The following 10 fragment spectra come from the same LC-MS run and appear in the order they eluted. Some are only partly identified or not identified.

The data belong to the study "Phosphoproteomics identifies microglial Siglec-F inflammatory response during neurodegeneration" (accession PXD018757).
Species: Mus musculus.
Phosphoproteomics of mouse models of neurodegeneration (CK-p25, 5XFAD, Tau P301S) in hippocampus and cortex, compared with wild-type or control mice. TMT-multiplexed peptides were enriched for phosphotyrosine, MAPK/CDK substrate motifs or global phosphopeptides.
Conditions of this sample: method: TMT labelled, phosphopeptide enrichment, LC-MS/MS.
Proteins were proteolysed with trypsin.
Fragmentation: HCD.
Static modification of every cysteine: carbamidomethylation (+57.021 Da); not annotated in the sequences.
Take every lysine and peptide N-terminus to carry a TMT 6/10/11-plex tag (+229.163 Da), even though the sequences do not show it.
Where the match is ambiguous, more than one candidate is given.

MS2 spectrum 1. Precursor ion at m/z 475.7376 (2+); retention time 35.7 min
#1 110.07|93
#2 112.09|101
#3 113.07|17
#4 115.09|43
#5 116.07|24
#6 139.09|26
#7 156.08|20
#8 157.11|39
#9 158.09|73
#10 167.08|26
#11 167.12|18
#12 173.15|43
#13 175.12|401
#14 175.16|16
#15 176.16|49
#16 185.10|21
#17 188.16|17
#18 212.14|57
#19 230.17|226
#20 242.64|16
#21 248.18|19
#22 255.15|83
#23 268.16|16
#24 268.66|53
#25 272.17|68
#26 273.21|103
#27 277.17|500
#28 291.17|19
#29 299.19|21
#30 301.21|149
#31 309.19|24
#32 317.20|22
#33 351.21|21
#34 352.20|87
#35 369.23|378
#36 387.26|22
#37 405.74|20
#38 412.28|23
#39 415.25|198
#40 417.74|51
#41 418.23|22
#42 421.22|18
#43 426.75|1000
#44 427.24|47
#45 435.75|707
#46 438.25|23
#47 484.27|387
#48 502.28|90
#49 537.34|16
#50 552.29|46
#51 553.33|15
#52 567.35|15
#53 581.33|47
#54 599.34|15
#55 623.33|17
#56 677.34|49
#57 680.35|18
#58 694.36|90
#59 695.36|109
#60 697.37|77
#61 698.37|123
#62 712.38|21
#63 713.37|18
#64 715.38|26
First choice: no peptide assigned
Precursor neutral mass: 949.461 Da

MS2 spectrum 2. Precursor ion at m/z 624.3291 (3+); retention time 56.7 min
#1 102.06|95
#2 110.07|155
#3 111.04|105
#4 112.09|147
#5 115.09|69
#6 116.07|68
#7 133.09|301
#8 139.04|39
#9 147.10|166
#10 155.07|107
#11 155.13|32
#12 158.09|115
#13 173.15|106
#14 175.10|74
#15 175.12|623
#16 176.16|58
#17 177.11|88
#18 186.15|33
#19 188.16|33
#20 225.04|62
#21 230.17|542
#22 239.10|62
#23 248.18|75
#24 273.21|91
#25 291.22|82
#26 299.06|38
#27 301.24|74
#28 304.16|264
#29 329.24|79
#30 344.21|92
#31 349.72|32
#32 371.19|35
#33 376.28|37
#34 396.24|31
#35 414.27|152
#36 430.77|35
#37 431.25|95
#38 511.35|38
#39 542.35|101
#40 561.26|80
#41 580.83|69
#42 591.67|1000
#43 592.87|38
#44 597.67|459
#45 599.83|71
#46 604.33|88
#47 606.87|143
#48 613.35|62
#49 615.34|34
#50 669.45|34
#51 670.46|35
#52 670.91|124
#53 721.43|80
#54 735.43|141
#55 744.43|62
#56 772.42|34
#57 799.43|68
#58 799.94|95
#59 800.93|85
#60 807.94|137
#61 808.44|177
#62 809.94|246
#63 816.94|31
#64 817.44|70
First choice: NSIS(ph)LKEQEER, 98%
Modifications: phosphorylation on S4; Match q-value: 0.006; Species: Mus musculus; Precursor neutral mass: 1869.965 Da
Fragment annotation:
175.12: y1
304.16: y2
561.26: y4
580.83: y7++
344.21: b1
431.25: b2
158.09: y1-NH3
615.34: y8-H3PO4++
613.35: b4-H3PO4
542.35: b6-H3PO4++
606.87: b7-H3PO4++
670.91: b8-H3PO4++
735.43: b9-H3PO4++
799.94: b10-H3PO4++
591.67: parent-H3PO4+++
102.06: Imm-E
112.09: Imm-R-NH3
230.17: intact tag

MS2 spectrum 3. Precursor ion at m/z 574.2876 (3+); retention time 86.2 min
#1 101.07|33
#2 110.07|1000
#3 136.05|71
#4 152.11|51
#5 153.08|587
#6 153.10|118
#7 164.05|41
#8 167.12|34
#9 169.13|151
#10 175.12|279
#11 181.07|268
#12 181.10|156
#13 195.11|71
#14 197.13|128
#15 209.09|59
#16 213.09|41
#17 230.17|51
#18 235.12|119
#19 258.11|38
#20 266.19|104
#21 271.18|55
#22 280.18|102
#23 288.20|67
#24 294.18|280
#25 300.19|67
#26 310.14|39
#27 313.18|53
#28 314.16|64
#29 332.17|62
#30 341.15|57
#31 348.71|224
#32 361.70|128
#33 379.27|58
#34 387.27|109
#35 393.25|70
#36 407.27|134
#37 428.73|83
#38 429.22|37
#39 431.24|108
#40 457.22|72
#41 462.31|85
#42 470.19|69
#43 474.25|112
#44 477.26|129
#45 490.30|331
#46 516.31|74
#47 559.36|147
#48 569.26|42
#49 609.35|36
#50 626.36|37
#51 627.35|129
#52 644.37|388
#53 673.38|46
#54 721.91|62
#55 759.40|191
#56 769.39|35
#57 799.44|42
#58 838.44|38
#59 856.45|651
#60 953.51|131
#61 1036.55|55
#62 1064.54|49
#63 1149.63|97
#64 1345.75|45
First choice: no peptide assigned
Precursor neutral mass: 1719.841 Da

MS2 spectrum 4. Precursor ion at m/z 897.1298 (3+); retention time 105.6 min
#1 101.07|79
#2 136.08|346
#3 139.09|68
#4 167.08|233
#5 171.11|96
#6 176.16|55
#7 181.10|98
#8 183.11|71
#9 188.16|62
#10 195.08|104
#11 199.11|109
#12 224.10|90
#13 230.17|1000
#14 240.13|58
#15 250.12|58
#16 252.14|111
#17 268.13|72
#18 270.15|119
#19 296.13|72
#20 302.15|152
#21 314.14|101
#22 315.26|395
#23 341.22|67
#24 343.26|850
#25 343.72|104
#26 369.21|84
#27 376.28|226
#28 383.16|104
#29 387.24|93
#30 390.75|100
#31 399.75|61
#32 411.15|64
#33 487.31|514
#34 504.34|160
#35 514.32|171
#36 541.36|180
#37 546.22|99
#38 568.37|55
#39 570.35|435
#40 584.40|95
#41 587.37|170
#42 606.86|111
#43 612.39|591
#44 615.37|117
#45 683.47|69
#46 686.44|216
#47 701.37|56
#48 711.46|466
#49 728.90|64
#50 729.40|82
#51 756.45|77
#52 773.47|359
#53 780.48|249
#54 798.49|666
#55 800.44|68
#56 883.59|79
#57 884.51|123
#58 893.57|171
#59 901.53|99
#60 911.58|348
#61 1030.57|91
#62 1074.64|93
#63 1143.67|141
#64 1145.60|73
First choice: none found
Precursor neutral mass: 2688.368 Da

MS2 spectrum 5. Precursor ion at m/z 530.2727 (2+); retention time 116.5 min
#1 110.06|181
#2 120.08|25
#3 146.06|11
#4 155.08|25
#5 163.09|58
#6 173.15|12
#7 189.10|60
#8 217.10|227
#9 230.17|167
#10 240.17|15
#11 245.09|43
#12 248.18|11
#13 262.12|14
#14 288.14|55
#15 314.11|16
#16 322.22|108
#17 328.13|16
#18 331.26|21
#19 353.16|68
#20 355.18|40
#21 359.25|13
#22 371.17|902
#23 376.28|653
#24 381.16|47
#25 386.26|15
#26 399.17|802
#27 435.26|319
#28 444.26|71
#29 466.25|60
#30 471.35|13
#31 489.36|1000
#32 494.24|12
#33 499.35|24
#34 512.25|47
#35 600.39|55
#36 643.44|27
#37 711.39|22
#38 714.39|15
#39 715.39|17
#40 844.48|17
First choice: unassigned
Precursor neutral mass: 1058.531 Da

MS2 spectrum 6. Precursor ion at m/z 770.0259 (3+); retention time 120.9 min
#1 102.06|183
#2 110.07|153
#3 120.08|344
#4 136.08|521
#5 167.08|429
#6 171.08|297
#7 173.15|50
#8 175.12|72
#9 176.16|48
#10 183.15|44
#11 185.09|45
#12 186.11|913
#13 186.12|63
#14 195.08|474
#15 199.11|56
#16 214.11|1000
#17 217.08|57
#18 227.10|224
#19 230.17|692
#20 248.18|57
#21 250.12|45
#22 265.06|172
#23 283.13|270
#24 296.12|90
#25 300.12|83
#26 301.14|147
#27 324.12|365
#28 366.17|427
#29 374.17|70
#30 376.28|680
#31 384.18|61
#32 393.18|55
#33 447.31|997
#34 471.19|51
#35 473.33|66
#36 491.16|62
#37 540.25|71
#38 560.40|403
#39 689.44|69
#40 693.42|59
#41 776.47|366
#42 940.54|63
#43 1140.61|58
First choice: unknown
Precursor neutral mass: 2307.056 Da

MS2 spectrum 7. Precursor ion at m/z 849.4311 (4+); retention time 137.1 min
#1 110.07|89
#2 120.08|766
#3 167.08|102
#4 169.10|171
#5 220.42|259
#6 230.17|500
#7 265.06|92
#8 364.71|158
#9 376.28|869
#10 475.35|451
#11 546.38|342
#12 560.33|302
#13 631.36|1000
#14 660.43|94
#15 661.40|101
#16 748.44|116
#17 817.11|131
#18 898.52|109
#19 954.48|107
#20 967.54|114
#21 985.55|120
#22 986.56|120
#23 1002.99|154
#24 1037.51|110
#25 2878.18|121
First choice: unidentified
Precursor neutral mass: 3393.695 Da

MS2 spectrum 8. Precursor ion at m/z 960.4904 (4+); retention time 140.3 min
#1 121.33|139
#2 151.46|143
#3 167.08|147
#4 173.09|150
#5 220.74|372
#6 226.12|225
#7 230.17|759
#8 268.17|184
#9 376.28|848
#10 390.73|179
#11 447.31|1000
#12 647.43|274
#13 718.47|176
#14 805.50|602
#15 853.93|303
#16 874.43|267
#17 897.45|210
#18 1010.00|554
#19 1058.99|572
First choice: no confident match
Precursor neutral mass: 3837.932 Da

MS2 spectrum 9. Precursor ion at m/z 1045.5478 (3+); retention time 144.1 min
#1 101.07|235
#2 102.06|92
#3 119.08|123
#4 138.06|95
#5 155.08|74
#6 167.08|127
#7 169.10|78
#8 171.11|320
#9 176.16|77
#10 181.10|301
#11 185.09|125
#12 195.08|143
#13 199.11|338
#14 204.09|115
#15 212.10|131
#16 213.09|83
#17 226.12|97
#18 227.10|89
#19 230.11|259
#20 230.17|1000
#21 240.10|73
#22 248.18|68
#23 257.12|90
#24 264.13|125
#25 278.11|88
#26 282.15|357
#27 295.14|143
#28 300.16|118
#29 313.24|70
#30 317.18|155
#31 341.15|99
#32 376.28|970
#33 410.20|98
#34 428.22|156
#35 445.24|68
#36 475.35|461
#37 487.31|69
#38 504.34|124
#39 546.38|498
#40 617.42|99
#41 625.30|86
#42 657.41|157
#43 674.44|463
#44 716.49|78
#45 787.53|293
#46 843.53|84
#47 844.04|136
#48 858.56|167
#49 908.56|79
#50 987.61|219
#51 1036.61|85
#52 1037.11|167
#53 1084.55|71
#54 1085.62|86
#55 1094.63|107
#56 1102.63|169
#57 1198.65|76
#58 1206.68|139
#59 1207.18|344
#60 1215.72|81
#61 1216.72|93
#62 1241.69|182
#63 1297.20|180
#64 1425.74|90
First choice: not identified
Precursor neutral mass: 3133.622 Da

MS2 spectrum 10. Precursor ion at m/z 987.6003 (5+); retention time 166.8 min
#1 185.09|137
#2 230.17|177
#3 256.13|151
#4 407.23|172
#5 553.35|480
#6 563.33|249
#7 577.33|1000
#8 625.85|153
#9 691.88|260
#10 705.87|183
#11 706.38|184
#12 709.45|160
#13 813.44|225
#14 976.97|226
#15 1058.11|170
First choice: no peptide assigned
Precursor neutral mass: 4932.965 Da